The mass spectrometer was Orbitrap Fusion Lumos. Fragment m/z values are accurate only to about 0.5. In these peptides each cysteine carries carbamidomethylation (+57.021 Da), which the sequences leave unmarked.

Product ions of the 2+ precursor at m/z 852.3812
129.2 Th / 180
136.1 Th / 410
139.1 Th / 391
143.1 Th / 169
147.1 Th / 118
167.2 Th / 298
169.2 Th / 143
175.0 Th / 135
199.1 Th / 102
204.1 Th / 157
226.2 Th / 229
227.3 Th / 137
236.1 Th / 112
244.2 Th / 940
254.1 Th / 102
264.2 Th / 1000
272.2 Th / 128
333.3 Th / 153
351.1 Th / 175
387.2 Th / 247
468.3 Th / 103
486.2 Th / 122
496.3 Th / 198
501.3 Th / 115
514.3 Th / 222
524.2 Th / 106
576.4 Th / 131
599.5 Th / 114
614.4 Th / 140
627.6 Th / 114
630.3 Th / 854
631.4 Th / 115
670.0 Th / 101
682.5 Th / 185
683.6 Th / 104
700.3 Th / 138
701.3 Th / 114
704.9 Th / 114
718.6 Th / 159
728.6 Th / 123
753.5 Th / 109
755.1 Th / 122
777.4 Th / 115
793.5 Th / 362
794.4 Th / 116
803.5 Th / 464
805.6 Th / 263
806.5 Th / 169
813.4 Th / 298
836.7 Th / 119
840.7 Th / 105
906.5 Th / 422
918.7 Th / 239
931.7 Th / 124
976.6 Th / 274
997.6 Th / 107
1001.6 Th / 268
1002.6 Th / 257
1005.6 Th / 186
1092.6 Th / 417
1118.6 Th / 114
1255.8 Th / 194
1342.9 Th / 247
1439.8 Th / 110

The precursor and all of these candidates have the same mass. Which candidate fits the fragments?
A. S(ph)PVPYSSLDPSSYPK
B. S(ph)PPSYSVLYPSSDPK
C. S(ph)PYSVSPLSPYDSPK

Candidate B. Matched b and y fragment ions: 5 for A, 10 for B and 7 for C.

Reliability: 0.99
Peak identities: 129.2 y1-H2O; 136.1 Imm-Y; 147.1 y1; 167.2 b2-H3PO4; 226.2 y2-H2O; 244.2 y2; 264.2 b3-H3PO4; 514.3 b5-H3PO4; 630.3 y6; 631.4 y6 iso1; 793.5 y7; 794.4 y7 iso1; 803.5 p-H3PO4++; 813.4 b8-H3PO4; 906.5 y8; 976.6 b9-H3PO4; 1005.6 y9; 1092.6 y10; 1255.8 y11; 1439.8 y13